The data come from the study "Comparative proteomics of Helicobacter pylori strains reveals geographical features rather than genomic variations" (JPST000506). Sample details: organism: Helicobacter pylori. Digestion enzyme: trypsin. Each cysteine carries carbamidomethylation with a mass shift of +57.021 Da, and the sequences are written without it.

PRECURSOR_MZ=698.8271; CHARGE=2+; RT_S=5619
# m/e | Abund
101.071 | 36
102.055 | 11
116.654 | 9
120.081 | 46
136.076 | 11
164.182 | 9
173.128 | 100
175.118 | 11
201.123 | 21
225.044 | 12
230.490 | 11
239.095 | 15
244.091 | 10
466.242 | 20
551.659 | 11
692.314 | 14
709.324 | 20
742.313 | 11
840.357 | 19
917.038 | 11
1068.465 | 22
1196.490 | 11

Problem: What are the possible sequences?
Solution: SIQDLMQDYQR - 0.99

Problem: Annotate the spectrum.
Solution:
m/z 101.071: imm(Q)
m/z 136.076: imm(Y)
m/z 173.128: a2
m/z 175.118: y1
m/z 201.123: b2
m/z 244.091: internal QD
m/z 466.242: y3
m/z 692.314: y5-17
m/z 709.324: y5
m/z 840.357: y6
m/z 1068.465: y8

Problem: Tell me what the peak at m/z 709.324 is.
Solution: You are looking at y5 at m/z 709.324, which corresponds to the last 5 residues (QDYQR), charge 1+.

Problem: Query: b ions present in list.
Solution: b2.